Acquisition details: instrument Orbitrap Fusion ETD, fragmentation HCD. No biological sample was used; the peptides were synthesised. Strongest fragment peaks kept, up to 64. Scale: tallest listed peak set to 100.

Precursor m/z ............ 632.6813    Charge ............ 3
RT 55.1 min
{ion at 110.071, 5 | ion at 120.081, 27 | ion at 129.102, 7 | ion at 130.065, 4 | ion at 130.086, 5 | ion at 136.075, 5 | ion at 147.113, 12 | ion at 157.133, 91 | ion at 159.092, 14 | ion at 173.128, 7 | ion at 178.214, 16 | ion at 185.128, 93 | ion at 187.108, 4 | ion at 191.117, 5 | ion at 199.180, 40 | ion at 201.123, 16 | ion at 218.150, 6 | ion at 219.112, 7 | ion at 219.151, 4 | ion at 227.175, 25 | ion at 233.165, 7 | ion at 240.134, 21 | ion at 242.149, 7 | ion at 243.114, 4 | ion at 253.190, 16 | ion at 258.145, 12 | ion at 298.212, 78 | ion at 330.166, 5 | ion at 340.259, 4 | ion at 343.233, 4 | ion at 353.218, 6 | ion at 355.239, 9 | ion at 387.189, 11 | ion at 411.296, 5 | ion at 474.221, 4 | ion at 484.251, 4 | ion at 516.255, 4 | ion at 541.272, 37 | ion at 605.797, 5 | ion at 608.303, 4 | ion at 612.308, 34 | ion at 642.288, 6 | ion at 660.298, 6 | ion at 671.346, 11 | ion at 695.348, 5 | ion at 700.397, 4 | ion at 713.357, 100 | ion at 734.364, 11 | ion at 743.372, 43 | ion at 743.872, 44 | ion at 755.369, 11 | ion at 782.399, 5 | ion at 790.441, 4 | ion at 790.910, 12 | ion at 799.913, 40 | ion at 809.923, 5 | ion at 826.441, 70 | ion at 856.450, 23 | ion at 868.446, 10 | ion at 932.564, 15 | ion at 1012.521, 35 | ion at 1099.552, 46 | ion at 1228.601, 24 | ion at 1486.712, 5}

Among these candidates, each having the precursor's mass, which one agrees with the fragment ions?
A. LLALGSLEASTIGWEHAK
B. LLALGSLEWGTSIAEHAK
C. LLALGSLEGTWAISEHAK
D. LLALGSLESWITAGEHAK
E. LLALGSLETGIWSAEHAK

LLALGSLESWITAGEHAK, choice D. Per candidate, the matched b and y ions number 11 for A, 12 for B, 11 for C, 16 for D and 11 for E.

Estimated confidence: 99%
Identified fragments: 713.357 = y7 | 185.128 = internal-LA | 157.133 = internal-LA-CO | 298.212 = b3 | 826.441 = y8 | 1099.552 = y10 | 743.872 = y14^2+i | 743.372 = y14^2 | 799.913 = y15^2 | 199.180 = a2 | 541.272 = y5 | 1012.521 = y9 | 612.308 = y6 | 227.175 = b2 | 1228.601 = y11 | 240.134 = internal-LGS-H2O | 201.123 = y2-NH3 | 159.092 = immonium W | 147.113 = y1 | 790.910 = y15-H2O^2 | 258.145 = internal-LGS | 734.364 = y14-H2O^2 | 387.189 = internal-GSLE | 671.346 = y12^2 | 355.239 = internal-LALG | 129.102 = y1-H2O | 242.149 = internal-ALG | 218.150 = y2 | 411.296 = b4 | 695.348 = y7-H2O | 130.086 = y1-NH3 | 605.797 = y11-H2O^2 | 330.166 = internal-SLE | 110.071 = immonium H | 484.251 = y4